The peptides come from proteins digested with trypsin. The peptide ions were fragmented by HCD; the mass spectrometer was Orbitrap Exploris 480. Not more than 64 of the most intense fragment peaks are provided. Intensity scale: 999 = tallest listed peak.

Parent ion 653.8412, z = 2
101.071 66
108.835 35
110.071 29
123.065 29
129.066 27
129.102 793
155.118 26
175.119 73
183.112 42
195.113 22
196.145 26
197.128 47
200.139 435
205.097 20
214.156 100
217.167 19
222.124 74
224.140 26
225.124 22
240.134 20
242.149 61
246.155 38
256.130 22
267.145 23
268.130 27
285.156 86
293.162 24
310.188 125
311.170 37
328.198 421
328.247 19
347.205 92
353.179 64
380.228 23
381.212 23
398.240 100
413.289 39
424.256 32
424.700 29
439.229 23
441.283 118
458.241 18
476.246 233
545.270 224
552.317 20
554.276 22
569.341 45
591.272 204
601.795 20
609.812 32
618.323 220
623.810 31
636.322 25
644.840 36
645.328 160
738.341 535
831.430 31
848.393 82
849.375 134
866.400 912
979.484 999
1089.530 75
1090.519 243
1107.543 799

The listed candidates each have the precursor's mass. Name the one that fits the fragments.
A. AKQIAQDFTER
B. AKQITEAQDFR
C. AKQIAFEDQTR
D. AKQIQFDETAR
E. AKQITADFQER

D, which is AKQIQFDETAR. Matched fragment ions of the b and y series: 9 for A, 10 for B, 9 for C, 16 for D and 9 for E.

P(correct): 99%
Labelled peaks: 101.071 (imm Q), 175.119 (y1), 183.112 (b2-NH3), 200.139 (b2), 214.156 (int. QI-CO), 242.149 (int. QI), 246.155 (y2), 310.188 (b3-H2O), 311.170 (b3-NH3), 328.198 (b3), 347.205 (y3), 413.289 (a4), 424.256 (b4-NH3), 424.700 (y7-H2O 2+), 441.283 (b4), 476.246 (y4), 545.270 (y9-H2O 2+), 552.317 (b5-NH3), 554.276 (y9 2+), 569.341 (b5), 591.272 (y5), 609.812 (y10-NH3 2+), 618.323 (y10 2+), 644.840 (p-H2O 2+), 645.328 (p-NH3 2+), 738.341 (y6), 831.430 (b7), 848.393 (y7-H2O), 849.375 (y7-NH3), 866.400 (y7), 979.484 (y8), 1089.530 (y9-H2O), 1090.519 (y9-NH3), 1107.543 (y9)